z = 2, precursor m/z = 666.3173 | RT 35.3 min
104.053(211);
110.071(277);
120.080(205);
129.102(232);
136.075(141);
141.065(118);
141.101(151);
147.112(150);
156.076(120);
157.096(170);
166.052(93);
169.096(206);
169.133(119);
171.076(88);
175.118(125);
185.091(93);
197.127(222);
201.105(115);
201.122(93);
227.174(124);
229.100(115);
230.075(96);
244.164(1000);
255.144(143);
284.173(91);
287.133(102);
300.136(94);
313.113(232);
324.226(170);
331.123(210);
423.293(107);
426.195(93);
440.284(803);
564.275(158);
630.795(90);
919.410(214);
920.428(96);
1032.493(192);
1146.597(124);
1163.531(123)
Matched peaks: Imm-H (110.071) | y1-H2O (129.102) | y7 (919.410) | Imm-M (104.053) | b2 (169.096) | y8 (1032.493) | a2 (141.101) | y1 (147.112) | Imm-Y (136.075) | y9 (1163.531) | b3 (300.136) | y2 (284.173) | y10^2 (630.795)
Sequence: APMIDIDEYHK (0.99)
Elemental formula: C59H90N14O19S; Theoretical neutral mass: 1330.6227 Da; Precursor error: -2.0 ppm; Intensity explained: 30%; Backbone bonds with an ion: 6 of 10; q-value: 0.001; Measured neutral mass: 1330.620 Da; Stretches of unproven order: D5-Y9

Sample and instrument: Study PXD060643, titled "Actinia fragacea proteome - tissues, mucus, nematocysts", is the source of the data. Material from Actinia fragacea was analysed. Protein digestion was performed with trypsin. Peptides were fragmented with HCD and the spectra were recorded on Q Exactive HF.